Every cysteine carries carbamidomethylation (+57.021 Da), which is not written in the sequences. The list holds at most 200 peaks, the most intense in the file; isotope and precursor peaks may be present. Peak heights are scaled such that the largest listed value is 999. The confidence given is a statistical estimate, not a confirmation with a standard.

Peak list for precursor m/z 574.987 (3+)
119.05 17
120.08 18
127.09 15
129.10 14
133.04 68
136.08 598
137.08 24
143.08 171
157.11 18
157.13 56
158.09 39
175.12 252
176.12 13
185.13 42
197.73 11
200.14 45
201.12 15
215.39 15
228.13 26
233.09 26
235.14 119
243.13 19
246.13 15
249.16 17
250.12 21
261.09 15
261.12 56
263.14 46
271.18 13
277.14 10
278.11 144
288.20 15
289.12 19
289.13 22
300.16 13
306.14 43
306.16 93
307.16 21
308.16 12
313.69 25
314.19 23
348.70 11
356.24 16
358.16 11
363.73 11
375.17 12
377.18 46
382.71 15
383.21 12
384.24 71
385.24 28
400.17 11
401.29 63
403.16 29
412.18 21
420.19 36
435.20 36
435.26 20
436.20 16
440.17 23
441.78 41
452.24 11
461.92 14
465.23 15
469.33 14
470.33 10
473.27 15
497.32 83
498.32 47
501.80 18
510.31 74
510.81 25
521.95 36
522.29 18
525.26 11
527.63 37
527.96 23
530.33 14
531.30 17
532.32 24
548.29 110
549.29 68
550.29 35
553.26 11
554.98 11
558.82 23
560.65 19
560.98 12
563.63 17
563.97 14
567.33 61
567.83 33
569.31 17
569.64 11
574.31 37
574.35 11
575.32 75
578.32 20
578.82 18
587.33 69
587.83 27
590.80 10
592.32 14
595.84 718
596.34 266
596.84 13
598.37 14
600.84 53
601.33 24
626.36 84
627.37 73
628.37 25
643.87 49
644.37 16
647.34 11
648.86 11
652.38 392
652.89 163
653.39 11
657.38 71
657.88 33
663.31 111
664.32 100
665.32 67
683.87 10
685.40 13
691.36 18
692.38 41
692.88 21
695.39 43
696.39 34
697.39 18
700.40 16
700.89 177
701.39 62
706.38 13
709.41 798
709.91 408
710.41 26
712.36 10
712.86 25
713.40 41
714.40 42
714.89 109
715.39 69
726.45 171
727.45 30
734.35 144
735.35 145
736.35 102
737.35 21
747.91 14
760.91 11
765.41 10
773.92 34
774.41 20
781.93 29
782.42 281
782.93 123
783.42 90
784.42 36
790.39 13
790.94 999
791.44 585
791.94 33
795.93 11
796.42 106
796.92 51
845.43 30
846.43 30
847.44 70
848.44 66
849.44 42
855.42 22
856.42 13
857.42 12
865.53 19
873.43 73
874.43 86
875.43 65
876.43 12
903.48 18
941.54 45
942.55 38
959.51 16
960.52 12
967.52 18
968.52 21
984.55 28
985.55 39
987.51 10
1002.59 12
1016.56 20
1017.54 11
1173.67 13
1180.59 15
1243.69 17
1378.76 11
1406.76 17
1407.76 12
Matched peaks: 136.08: imm(Y), 137.08: imm(Y) 13C, 143.08: b1, 157.11: y1-H2O, 158.09: y1-NH3, 175.12: y1, 176.12: y1 13C, 200.14: int NI-CO, 228.13: int NI, 243.13: int EL, 250.12: int YN-CO, 271.18: y2-NH3, 278.11: int YN, 288.20: y2, 306.14: b2, 363.73: y6^2, 401.29: y3, 403.16: b3-NH3, 420.19: b3, 435.26: y11^3, 441.78: y7^2, 465.23: int GNHR, 473.27: y12^3, 501.80: y8-NH3^2, 510.31: y8^2, 510.81: y8^2 13C, 527.63: y13^3, 527.96: y13^3 13C, 530.33: y4, 558.82: y9-NH3^2, 567.33: y9^2, 567.83: y9^2 13C, 569.31: parent-NH3^3, 569.64: parent-NH3^3 13C, 587.33: y10-NH3^2, 587.83: y10-NH3^2 13C, 595.84: y10^2, 596.34: y10^2 13C, 596.84: y10^2 13C2, 643.87: y11-NH3^2, 644.37: y11-NH3^2 13C, 652.38: y11^2, 652.89: y11^2 13C, 653.39: y11^2 13C2, 700.40: y12-H2O^2, 700.89: y12-NH3^2, 701.39: y12-NH3^2 13C, 709.41: y12^2, 709.91: y12^2 13C, 710.41: y12^2 13C2, 726.45: y6, 727.45: y6 13C, 781.93: y13-H2O^2, 782.42: y13-NH3^2, 782.93: y13-NH3^2 13C, 790.94: y13^2, 791.44: y13^2 13C, 791.94: y13^2 13C2, 865.53: y7-NH3, 1002.59: y8-NH3
Plausible peptides: {"[Carbamyl]-VYNIGNHRPVELLR": 0.75}
Observed mass: 1721.939 Da

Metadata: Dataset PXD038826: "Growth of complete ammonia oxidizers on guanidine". The biological source of the sample is Candidatus Nitrospira inopinata. Proteins were digested with trypsin. Instrument and fragmentation method: Q Exactive HF, HCD.